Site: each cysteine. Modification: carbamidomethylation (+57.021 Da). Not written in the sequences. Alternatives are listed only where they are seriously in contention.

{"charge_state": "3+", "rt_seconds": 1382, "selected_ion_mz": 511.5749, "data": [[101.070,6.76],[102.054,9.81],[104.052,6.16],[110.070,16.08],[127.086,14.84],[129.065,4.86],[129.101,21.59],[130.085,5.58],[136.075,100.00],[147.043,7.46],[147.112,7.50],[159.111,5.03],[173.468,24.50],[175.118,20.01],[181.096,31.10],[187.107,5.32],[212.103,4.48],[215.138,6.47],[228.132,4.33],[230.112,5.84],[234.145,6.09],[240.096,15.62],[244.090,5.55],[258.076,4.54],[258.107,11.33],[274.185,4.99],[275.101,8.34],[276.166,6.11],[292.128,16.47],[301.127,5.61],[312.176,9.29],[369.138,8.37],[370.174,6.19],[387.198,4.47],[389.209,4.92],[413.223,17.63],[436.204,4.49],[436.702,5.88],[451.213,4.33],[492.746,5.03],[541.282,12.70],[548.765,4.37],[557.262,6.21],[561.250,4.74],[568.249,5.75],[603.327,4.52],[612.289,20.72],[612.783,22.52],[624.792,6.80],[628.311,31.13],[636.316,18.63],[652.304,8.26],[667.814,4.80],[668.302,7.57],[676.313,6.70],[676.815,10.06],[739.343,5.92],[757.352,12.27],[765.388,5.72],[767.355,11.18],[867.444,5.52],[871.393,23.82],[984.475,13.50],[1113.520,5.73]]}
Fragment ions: 101.070 [immonium Q] | 102.054 [immonium E] | 110.070 [immonium H] | 136.075 [immonium Y] | 175.118 [y1] | 212.103 [internal QT-H2O] | 228.132 [internal LN] | 230.112 [internal QT] | 240.096 [internal QE-H2O] | 244.090 [internal NE] | 258.107 [internal QE] | 275.101 [b2-NH3] | 292.128 [b2] | 312.176 [y2] | 370.174 [y6-H2O²⁺] | 413.223 [y3] | 436.204 [y7²⁺] | 492.746 [y8²⁺] | 541.282 [y4] | 557.262 [y9²⁺] | 612.289 [y10-H2O²⁺] | 612.783 [y10-NH3²⁺] | 628.311 [y5] | 676.313 [y11-H2O²⁺] | 676.815 [y11-NH3²⁺] | 739.343 [y6-H2O] | 757.352 [y6] | 871.393 [y7] | 984.475 [y8] | 1113.520 [y9]
Proposed sequence: YQQELNESQTHR
ID confidence: 99%
Mods: none
Molecular formula: C63H97N21O24
Theoretical neutral mass: 1531.7015 Da
Matched intensity: 61%
Cleavages seen: 10 of 11
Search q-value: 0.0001
Order not shown by the fragments: Y1-Q2
Apparently also in the isolation window: KHQEELMSSDTVK, 3+, precursor 511.25. Ions: 147.112 [y1] | 636.316 [y6] | 652.304 [b5] | 765.388 [b6] | 767.355 [y7]

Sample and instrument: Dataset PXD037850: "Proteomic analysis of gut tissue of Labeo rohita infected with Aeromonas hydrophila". This sample is of Labeo rohita origin. Sample details: material: intestine tissue; treatment: vehicle (PBS injection); time: 48 hours post infection. Cleaved with trypsin. Acquisition details: instrument Orbitrap Fusion, fragmentation HCD.